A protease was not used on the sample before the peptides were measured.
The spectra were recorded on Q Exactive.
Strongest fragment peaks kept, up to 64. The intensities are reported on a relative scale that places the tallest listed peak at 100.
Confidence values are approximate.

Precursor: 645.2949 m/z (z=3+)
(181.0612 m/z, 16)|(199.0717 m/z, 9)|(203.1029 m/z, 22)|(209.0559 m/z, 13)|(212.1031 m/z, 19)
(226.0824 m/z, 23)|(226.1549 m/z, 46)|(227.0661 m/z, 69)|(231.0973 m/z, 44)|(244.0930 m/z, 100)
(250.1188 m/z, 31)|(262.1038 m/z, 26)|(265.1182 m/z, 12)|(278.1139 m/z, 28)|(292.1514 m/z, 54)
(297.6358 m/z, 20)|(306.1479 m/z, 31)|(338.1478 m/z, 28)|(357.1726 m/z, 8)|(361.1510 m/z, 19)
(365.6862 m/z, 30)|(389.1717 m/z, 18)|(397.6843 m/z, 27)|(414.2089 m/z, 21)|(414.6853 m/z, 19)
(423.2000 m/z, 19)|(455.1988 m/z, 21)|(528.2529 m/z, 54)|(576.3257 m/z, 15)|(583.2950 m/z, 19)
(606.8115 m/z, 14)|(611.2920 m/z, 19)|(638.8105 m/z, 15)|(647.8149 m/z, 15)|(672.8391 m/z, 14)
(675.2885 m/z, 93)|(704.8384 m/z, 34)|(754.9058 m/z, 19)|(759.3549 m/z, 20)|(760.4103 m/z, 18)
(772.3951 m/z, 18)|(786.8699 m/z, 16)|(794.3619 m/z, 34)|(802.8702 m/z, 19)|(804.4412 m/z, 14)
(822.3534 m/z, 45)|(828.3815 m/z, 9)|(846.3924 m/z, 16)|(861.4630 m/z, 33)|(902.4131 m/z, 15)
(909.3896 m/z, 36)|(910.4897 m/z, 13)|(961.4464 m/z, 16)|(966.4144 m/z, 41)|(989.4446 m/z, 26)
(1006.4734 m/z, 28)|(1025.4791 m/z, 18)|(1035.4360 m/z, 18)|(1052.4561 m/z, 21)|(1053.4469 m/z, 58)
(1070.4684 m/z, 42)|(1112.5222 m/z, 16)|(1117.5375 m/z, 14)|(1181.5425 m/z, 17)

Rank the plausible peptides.
1. AARDNM[+15.9949]FSGSKINYTEN (prob. 99%)

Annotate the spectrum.
y(2)-H2O at 244.0930; y(2) at 262.1038; b(6) 2+ at 338.1478; b(4) at 414.2089; b(8) 2+ at 455.1988; b(5) at 528.2529; b(6)-CH4SO at 611.2920; b(12)-H2O 2+ at 638.8105; b(12) 2+ at 647.8149; b(6) at 675.2885; b(13) 2+ at 704.8384; a(7) at 794.3619; b(7) at 822.3534; b(15)-NH3 2+ at 828.3815; b(9)-CH4SO at 902.4131; b(8) at 909.3896; b(9) at 966.4144; b(10)-CH4SO at 989.4446; b(10)-H2O at 1035.4360; b(10) at 1053.4469; y(10) at 1112.5222; b(11)-CH4SO at 1117.5375; b(11) at 1181.5425

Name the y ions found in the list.
y2 and y10.

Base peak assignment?
Identity of m/z 244.0930: y(2)-H2O - the last 2 residues (EN), charge 1+ after loss of water.

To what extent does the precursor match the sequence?
The m/z calculates to 645.2951, so the error is -0.4 ppm.

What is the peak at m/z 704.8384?
For m/z 704.8384, the assignment is b(13) 2+: the first 13 residues (AARDNMFSGSKIN), charge 2+.